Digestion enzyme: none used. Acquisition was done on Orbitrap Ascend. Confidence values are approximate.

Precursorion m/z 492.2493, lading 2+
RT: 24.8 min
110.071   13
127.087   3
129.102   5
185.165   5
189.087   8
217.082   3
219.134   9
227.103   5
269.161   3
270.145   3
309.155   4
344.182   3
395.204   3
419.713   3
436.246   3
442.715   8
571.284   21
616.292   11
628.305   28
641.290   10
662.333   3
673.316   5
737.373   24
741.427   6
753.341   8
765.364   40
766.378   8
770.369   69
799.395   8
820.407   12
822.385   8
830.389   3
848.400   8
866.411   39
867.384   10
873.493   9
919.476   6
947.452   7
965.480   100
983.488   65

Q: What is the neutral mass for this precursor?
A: Using (m/z − 1.00728) × 2, the mass is 982.484 Da.

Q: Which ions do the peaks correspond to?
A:
| m/z | ion |
|---|---|
| 219.13 | y2 +TV |
| 571.28 | b5 |
| 628.31 | b6 +G |
| 765.36 | b7 +H |
| 866.41 | b8 +T |
| 395.20 | y4-H2O |
| 848.40 | b8-H2O |
| 737.37 | a7 |
| 983.49 | prec |
| 110.07 | H immonium |

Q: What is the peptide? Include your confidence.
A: REAVDGHTV, 99%

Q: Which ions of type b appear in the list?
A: b5, b6, b7 and b8.

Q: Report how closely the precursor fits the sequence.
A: By calculation the m/z is 492.2489, which means an error of +0.9 ppm.

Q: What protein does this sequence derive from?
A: TNF receptor-associated factor 5 (TRAF5, O00463), residues 418 to 426.